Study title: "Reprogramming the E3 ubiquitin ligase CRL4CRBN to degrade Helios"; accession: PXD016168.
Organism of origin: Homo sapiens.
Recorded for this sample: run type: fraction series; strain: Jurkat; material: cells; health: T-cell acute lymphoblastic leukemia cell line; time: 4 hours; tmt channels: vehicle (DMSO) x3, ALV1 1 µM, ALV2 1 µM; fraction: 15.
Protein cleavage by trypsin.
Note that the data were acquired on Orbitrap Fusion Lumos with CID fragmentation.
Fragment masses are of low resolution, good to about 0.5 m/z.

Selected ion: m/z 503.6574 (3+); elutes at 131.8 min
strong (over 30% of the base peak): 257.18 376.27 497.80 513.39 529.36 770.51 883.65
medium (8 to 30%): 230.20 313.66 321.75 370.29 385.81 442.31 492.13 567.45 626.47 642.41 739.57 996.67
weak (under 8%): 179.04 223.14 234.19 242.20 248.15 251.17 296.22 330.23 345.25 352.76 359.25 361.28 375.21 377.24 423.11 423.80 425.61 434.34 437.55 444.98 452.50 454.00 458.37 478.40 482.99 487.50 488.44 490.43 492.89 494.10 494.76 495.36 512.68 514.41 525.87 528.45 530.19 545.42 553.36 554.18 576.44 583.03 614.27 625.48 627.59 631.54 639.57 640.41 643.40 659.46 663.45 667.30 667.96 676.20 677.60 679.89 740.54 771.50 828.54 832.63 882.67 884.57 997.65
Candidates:
  [TMT6plex]-DLALQLLHK[TMT6plex]: 0.99
Molecular formula: C64[13C]8H123N15[15N]2O17 | Calculated monoisotopic mass: 1507.9492 Da | Precursor error: +0.8 ppm | Share of listed intensity explained: 82% | Backbone bonds with an ion: 8 of 8 | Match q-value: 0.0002 | Protein: Apoptosis-enhancing nuclease (AEN, Q8WTP8) | Location: 236-244 | Organism: Homo sapiens | Neutral mass: 1507.950 Da | Order taken from the database: none
Marked peaks: y1 at 376.27, y2 at 513.39, y2^2 at 257.18, y3 at 626.47, y3^2 at 313.66, y4 at 739.57, y4^2 at 370.29, y5^2 at 434.34, y8^2 at 583.03, b1 at 345.25, b2 at 458.37, b3 at 529.36, b4 at 642.41, b4^2 at 321.75, b5 at 770.51, b5^2 at 385.81, b6 at 883.65, b6^2 at 442.31, b7 at 996.67, b8^2 at 567.45, y2-H2O at 495.36, parent-H2O^3 at 497.80, y1 13C at 377.24, y2 13C at 514.41, b3 13C at 530.19, y3 13C at 627.59, b4 13C at 643.40, y4 13C at 740.54, b5 13C at 771.50, b6 13C at 884.57, b7 13C at 997.65